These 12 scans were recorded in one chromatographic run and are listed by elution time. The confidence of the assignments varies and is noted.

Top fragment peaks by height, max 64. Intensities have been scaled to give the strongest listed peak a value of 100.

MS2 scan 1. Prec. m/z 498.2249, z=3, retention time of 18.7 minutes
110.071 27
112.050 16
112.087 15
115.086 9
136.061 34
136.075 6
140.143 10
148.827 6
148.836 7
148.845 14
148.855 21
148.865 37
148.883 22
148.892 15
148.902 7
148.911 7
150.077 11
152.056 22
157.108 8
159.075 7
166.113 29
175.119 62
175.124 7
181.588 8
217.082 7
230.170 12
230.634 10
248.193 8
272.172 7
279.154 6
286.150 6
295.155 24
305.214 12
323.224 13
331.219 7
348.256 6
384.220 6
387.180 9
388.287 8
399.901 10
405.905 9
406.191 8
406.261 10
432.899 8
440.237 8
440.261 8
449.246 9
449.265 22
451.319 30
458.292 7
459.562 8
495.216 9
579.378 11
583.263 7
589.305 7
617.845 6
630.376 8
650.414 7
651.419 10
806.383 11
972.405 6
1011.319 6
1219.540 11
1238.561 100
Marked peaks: 175.119 [y1]; 331.219 [y2]; 166.113 [y2(2+)]; 230.634 [y3(2+)]; 589.305 [y4]; 295.155 [y4(2+)]; 406.261 [b1]; 157.108 [y1-H2O]; 286.150 [y4-H2O(2+)]; 387.180 [y6-H3PO4(2+)]; 495.216 [y8-H3PO4(2+)]; 806.383 [b5-H3PO4]; 112.087 [R-NH3 immonium]; 305.214 [whole tag]
Match: [TMTpro]-TSES[Phospho]DEERR
Estimated confidence: 85%
Close rivals: [TMTpro]-TS[Phospho]ESDEERR [15%]
The fragments leave the site open.
Error: +0.1 ppm | Intensity explained: 25% | Protein match: Rho guanine nucleotide exchange factor 28 (Arhgef28, P97433) | Location: 1195-1203 | Residues whose order the peaks leave open: S2-D5

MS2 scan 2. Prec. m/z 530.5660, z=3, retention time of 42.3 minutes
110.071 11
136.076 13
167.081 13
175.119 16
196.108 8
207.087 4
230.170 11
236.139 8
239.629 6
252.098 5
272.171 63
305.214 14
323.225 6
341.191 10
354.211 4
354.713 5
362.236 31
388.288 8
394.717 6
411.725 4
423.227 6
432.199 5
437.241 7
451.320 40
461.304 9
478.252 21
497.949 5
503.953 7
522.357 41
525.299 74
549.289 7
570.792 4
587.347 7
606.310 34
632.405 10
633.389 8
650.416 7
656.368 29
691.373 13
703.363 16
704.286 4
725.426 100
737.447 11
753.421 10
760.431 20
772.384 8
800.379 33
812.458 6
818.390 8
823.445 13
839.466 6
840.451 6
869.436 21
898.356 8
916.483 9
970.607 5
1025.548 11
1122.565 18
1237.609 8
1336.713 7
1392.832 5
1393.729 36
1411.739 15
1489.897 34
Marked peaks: 175.119 [y1]; 272.171 [y2]; 704.286 [y6]; 362.236 [b1]; 525.299 [b2]; 341.191 [y3-H3PO4]; 478.252 [y4-H3PO4]; 239.629 [y4-H3PO4(2+)]; 549.289 [y5-H3PO4]; 606.310 [y6-H3PO4]; 703.363 [y7-H3PO4]; 691.373 [b4-H3PO4]; 916.483 [b7-H3PO4]; 110.071 [H immonium]; 136.076 [Y immonium]; 305.214 [whole tag]
Match: [TMTpro]-GYPS[Phospho]PGAHS[Phospho]PR
Estimated confidence: 99%
Error: +0.0 ppm | Intensity explained: 34% | Protein match: Tensin-2 (Tns2, Q8CGB6) | Location: 817-827 | Residues whose order the peaks leave open: P3-P5, G6-S9

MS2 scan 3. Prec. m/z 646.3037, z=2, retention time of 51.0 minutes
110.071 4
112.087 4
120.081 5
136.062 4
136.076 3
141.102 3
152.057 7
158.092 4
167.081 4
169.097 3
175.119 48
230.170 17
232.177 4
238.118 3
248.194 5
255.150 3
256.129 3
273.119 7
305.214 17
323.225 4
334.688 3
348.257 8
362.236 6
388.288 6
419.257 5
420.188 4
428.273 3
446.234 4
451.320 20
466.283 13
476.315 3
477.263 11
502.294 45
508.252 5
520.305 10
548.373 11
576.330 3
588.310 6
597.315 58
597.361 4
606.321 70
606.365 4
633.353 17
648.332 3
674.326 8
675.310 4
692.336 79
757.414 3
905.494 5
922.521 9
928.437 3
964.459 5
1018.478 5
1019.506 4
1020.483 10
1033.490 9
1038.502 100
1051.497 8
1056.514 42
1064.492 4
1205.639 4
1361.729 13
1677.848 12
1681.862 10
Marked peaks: 175.119 [y1]; 508.252 [y4]; 692.336 [y6]; 362.236 [b1]; 419.257 [b2]; 158.092 [y1-NH3]; 273.119 [y2-NH3]; 420.188 [y3-NH3]; 674.326 [y6-H2O]; 675.310 [y6-NH3]; 502.294 [b3-H3PO4]; 757.414 [b6-H3PO4]; 1019.506 [b8-H3PO4]; 597.315 [precursor-H3PO4(2+)]; 238.118 [internal PSA-H2O]; 256.129 [internal PSA]; 112.087 [R-NH3 immonium]; 120.081 [F immonium]; 305.214 [whole tag]
Match: [TMTpro]-GGT[Phospho]PSAFDR
Estimated confidence: 99%
Error: -0.1 ppm | Intensity explained: 39% | Residues whose order the peaks leave open: P4-S5, A6-D8

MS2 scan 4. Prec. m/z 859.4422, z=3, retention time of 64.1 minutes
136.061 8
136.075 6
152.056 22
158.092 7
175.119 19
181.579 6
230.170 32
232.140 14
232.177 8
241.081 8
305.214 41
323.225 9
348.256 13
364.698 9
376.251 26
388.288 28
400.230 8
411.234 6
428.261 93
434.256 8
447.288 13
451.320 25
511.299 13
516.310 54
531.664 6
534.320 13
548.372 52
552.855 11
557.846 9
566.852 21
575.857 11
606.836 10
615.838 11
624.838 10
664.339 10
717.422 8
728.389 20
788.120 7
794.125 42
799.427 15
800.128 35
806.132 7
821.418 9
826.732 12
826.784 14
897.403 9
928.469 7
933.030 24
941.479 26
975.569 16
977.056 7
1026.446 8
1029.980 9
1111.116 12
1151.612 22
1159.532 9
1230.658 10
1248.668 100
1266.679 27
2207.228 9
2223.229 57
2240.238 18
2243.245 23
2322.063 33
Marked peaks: 175.119 [y1]; 232.140 [y2]; 428.261 [y4]; 376.251 [b1]; 447.288 [b2]; 615.838 [b6(2+)]; 158.092 [y1-NH3]; 411.234 [y4-NH3]; 511.299 [y5-H3PO4]; 941.479 [y10-H3PO4]; 1151.612 [y12-H3PO4]; 1248.668 [y13-H3PO4]; 624.838 [y13-H3PO4(2+)]; 933.030 [y16-H3PO4(2+)]; 516.310 [b3-H3PO4]; 566.852 [b6-H3PO4(2+)]; 606.836 [b6-H2O(2+)]; 348.256 [a1]; 826.784 [precursor-H3PO4(3+)]; 305.214 [whole tag]
Match: [TMTpro]-AAS[Phospho]PSK[TMTpro]PPISNASAT[Phospho]PVGR
Estimated confidence: 70%
Close rivals: [TMTpro]-AASPS[Phospho]K[TMTpro]PPISNASAT[Phospho]PVGR [15%]; [TMTpro]-AAS[Phospho]PSK[TMTpro]PPIS[Phospho]NASATPVGR [5%]
The fragments leave the site open.
Protein match: Anillin (Anln, Q8K298) | Location: 178-196

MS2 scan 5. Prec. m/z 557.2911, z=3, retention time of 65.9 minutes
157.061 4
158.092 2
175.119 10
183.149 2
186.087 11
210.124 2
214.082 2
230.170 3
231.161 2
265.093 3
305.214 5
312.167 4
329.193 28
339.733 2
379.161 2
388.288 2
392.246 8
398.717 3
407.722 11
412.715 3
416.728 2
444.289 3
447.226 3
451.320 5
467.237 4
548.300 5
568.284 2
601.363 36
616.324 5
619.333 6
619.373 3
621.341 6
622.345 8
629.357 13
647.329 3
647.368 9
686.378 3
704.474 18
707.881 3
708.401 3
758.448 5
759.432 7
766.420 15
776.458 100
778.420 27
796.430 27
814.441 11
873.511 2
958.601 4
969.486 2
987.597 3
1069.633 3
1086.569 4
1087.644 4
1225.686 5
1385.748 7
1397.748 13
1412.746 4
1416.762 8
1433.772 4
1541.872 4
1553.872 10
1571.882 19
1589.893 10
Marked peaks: 175.119 [y1]; 329.193 [y3]; 231.161 [b1(2+)]; 776.458 [b4]; 873.511 [b5]; 1087.644 [b7]; 158.092 [y1-NH3]; 312.167 [y3-NH3]; 796.430 [y8-H3PO4]; 398.717 [y8-H3PO4(2+)]; 758.448 [b4-H2O]; 759.432 [b4-NH3]; 1069.633 [b7-H2O]; 305.214 [whole tag]
Match: [TMTpro]-RISDPLTSS[Phospho]PGR
Estimated confidence: 80%
Close rivals: [TMTpro]-RISDPLTS[Phospho]SPGR [15%]
The fragments leave the site open.
Protein match: DNA replication licensing factor MCM2 (Mcm2, P97310) | Location: 19-30

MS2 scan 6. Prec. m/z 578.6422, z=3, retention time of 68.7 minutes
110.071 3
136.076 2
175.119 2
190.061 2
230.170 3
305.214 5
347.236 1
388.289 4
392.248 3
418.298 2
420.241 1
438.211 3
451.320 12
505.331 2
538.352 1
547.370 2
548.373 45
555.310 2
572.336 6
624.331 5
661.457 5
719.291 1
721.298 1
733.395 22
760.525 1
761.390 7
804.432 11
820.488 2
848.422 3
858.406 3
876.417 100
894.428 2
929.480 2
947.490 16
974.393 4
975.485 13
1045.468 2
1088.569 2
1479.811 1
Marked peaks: 451.320 [y1]; 548.373 [y2]; 661.457 [y3]; 760.525 [y4]; 392.248 [b1]; 555.310 [b2]; 974.393 [b5]; 624.331 [b3-H3PO4]; 761.390 [b4-H3PO4]; 876.417 [b5-H3PO4]; 975.485 [b6-H3PO4]; 1088.569 [b7-H3PO4]; 110.071 [H immonium]; 136.076 [Y immonium]; 305.214 [whole tag]
Match: [TMTpro]-SYS[Phospho]HDVLPK[TMTpro]
Estimated confidence: 99%
Error: +0.1 ppm | Intensity explained: 69% | Protein match: GRB2-associated-binding protein 1 (Gab1, Q9QYY0) | Location: 264-272 | Residues whose order the peaks leave open: S3-D5

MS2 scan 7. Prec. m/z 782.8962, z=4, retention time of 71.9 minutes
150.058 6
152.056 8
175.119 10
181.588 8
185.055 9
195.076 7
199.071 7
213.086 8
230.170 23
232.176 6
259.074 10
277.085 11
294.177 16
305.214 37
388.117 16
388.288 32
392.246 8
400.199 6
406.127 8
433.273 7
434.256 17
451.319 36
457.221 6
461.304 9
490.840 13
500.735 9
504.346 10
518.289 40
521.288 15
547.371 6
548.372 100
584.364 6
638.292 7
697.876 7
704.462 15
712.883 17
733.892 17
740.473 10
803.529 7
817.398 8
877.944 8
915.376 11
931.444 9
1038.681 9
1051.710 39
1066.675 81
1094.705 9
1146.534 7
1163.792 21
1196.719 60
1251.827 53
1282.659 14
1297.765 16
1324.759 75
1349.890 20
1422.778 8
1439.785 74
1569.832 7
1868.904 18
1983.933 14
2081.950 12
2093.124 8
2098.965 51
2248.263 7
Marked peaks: 451.319 [y1]; 548.372 [y2]; 490.840 [y3(2+)]; 1051.710 [y4]; 1251.827 [y6]; 740.473 [y8(2+)]; 392.246 [b1]; 915.376 [b6]; 518.289 [b3-H3PO4]; 817.398 [b6-H3PO4]; 931.444 [b7-H3PO4]; 1146.534 [b10-H3PO4]; 388.117 [internal EEM[Oxidation]-H2O]; 406.127 [internal EEM[Oxidation]]; 704.462 [internal SLAK[TMTpro]]; 305.214 [whole tag]
Match: [TMTpro]-SGS[Phospho]PSDNSGAEEM[Oxidation]EVSLAK[TMTpro]PK[TMTpro]
Estimated confidence: 98%
Error: -0.3 ppm | Intensity explained: 33% | Protein match: RAC-alpha serine/threonine-protein kinase (Akt1, P31750) | Location: 122-142 | Residues whose order the peaks leave open: G2-D6, N7-M13, E14-V15, S16-L17

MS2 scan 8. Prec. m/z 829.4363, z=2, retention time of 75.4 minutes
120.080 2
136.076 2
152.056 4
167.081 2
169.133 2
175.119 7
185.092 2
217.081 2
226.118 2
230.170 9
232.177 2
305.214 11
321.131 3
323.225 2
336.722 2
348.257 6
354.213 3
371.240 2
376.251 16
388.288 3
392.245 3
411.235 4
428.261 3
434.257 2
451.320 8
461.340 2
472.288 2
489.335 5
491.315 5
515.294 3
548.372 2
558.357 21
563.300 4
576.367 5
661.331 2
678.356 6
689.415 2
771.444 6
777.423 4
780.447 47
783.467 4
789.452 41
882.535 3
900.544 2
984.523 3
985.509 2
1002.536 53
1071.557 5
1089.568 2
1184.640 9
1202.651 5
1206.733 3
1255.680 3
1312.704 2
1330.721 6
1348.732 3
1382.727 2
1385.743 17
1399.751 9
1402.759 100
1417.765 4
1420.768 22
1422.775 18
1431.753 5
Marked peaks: 175.119 [y1]; 371.240 [y3]; 428.261 [y4]; 515.294 [y5]; 678.356 [y6]; 777.423 [y7]; 1002.536 [y9]; 376.251 [b1]; 489.335 [b2]; 354.213 [y3-NH3]; 411.235 [y4-NH3]; 661.331 [y6-NH3]; 984.523 [y9-H2O]; 985.509 [y9-NH3]; 1071.557 [y10-H3PO4]; 1184.640 [y11-H3PO4]; 558.357 [b3-H3PO4]; 783.467 [b5-H3PO4]; 882.535 [b6-H3PO4]; 348.257 [a1]; 461.340 [a2]; 780.447 [precursor-H3PO4(2+)]; 136.076 [Y immonium]; 305.214 [whole tag]
Match: [TMTpro]-ALS[Phospho]PQVYSGPVR
Estimated confidence: 99%
Error: +1.2 ppm | Intensity explained: 41% | Protein match: Protein mono-ADP-ribosyltransferase PARP3 (Parp3, Q3ULW8) | Location: 165-176 | Residues whose order the peaks leave open: P4-Q5, P10-V11

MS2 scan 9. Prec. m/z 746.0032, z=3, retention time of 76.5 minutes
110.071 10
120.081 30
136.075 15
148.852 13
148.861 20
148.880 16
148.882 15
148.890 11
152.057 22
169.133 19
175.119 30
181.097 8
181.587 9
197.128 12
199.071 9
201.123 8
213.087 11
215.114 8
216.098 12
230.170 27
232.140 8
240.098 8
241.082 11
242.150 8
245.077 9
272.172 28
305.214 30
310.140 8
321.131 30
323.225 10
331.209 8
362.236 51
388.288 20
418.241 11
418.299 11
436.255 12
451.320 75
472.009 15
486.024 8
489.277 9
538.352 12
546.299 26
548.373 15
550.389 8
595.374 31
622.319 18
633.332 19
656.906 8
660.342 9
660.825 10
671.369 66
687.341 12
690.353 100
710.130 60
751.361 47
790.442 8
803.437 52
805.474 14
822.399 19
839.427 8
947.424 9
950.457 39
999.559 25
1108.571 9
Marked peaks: 175.119 [y1]; 272.172 [y2]; 436.255 [b1]; 622.319 [b3]; 751.361 [b4]; 822.399 [b5]; 950.457 [b6]; 687.341 [y7-H3PO4]; 947.424 [y9-H3PO4]; 305.214 [whole tag]
Match: [TMTpro]-MGEEAQLQEMASTSS[Phospho]PR
Estimated confidence: 40%
Close rivals: [TMTpro]-MGEEAQLQEMAS[Phospho]TSSPR [30%]; [TMTpro]-MGEEAQLQEMASTS[Phospho]SPR [15%]; [TMTpro]-MGEEAQLQEMAST[Phospho]SSPR [15%]
The fragments leave the site open.
Protein match: Zinc finger protein 275 (Zfp275, G3X904) | Location: 123-139

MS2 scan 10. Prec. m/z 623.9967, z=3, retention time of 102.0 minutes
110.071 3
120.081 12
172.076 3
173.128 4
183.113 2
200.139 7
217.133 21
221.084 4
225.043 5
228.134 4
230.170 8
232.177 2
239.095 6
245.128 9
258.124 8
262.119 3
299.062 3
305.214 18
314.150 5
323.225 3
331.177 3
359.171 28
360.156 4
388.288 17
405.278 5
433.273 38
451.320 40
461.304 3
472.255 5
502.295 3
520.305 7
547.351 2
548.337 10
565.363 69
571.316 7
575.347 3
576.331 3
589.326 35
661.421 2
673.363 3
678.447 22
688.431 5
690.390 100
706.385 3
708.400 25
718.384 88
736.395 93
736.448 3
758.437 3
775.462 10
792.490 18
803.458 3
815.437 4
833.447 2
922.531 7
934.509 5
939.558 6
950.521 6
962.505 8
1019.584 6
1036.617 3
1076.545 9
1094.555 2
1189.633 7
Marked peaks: 451.320 [y1]; 565.363 [y2]; 678.447 [y3]; 792.490 [y4]; 939.558 [y5]; 1036.617 [y6]; 433.273 [b1]; 520.305 [b2]; 547.351 [y2-H2O]; 548.337 [y2-NH3]; 661.421 [y3-NH3]; 775.462 [y4-NH3]; 922.531 [y5-NH3]; 1019.584 [y6-NH3]; 502.295 [b2-H2O]; 589.326 [b3-H3PO4]; 736.395 [b4-H3PO4]; 833.447 [b5-H3PO4]; 1094.555 [b7-H3PO4]; 405.278 [a1]; 200.139 [internal NL-CO]; 217.133 [internal FP-CO]; 228.134 [internal NL]; 245.128 [internal FP]; 262.119 [internal FN]; 359.171 [internal PFN]; 472.255 [internal PFNL]; 120.081 [F immonium]; 305.214 [whole tag]
Match: [TMTpro]-QSS[Phospho]FPFNLNK[TMTpro]
Estimated confidence: 98%
Error: -0.0 ppm | Intensity explained: 57% | Protein match: Serine/threonine-protein phosphatase 2A 56 kDa regulatory subunit (Ppp2r5d, Q7TNL5) | Location: 80-89 | Residues whose order the peaks leave open: S3-F4

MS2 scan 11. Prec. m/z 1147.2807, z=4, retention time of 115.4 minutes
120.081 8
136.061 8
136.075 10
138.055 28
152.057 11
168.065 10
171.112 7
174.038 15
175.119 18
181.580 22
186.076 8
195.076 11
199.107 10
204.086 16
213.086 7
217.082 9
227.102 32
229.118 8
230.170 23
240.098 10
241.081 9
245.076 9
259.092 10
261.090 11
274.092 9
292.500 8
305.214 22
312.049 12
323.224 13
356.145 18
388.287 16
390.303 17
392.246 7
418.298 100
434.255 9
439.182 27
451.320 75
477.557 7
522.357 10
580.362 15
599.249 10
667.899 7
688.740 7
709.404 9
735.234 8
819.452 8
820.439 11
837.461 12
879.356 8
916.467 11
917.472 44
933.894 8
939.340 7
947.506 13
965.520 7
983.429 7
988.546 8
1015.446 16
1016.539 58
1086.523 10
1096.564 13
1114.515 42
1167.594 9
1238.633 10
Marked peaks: 451.320 [y1]; 580.362 [y2]; 709.404 [y3]; 837.461 [y4]; 965.520 [y5]; 1096.564 [y6]; 1167.594 [y7]; 1238.633 [y8]; 418.298 [b1]; 1015.446 [b6]; 1114.515 [b7]; 819.452 [y4-H2O]; 820.439 [y4-NH3]; 947.506 [y5-H2O]; 917.472 [b6-H3PO4]; 1016.539 [b7-H3PO4]; 390.303 [a1]; 1086.523 [a7]; 199.107 [internal PE-CO]; 217.082 [internal SE]; 227.102 [internal PE]; 229.118 [internal DL]; 241.081 [internal EE-H2O]; 259.092 [internal EE]; 261.090 [internal ME]; 356.145 [internal PEE]; 305.214 [whole tag]
Match: [TMTpro]-LPSMS[Phospho]DVPEETLSSETAMETDLTDQQQAAMQQEEK[TMTpro]
Estimated confidence: 50%
Close rivals: [TMTpro]-LPS[Phospho]MSDVPEETLSSETAMETDLTDQQQAAMQQEEK[TMTpro] [40%]
The fragments leave the site open.
Protein match: Unconventional myosin-IXa (Myo9a, Q8C170) | Location: 2302-2336

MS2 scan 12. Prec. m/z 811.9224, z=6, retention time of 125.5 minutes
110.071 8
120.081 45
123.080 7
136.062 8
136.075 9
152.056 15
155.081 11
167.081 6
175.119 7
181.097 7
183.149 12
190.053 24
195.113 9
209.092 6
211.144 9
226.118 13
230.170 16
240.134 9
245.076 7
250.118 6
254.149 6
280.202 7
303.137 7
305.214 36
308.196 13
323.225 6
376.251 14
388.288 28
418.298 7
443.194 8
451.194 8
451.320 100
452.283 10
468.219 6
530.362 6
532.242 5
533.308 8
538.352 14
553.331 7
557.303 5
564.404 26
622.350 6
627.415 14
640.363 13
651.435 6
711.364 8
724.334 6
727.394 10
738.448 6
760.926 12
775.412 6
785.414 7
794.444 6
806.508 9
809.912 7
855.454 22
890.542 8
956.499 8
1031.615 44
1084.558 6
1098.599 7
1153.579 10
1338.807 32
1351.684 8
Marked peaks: 451.320 [y1]; 564.404 [y2]; 806.508 [y5]; 1031.615 [y8]; 1338.807 [y11]; 452.283 [b1]; 553.331 [b2]; 640.363 [b3]; 727.394 [b4]; 855.454 [b5]; 956.499 [b6]; 1084.558 [b7]; 622.350 [b3-H2O]; 1153.579 [b8-H3PO4]; 1351.684 [b10-H3PO4]; 155.081 [internal PG]; 183.149 [internal PL-CO]; 195.113 [internal PP]; 211.144 [internal PL]; 226.118 [internal PGA]; 308.196 [internal PPL]; 468.219 [internal PGAAGN]; 530.362 [internal PK[TMTpro]]; 533.308 [internal PPLPGA]; 627.415 [internal PPK[TMTpro]]; 120.081 [F immonium]; 305.214 [whole tag]
Match: [TMTpro]-FTSSQTQS[Phospho]PTPPK[TMTpro]PPS[Phospho]PSFELGLSNFPPLPGAAGNLK[TMTpro]
Estimated confidence: 40%
Close rivals: [TMTpro]-FTSSQTQSPT[Phospho]PPK[TMTpro]PPS[Phospho]PSFELGLSNFPPLPGAAGNLK[TMTpro] [15%]; [TMTpro]-FTSSQTQS[Phospho]PTPPK[TMTpro]PPSPS[Phospho]FELGLSNFPPLPGAAGNLK[TMTpro] [10%]; [TMTpro]-FTSSQTQS[Phospho]PTPPK[TMTpro]PPSPSFELGLS[Phospho]NFPPLPGAAGNLK[TMTpro] [10%]
The fragments leave the site open.

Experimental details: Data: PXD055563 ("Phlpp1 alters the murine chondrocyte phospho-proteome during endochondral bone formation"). The sample originates from Mus musculus. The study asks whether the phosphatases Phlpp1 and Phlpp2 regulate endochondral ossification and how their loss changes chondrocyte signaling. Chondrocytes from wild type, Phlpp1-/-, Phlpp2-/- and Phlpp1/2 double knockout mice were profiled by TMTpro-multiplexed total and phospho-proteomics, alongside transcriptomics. Recorded for this sample: material: chondrocytes; extract: phosphopeptide enriched (Fe-NTA); fraction: 09. Proteins were cut into peptides with trypsin. Spectra were acquired on Orbitrap Fusion Lumos.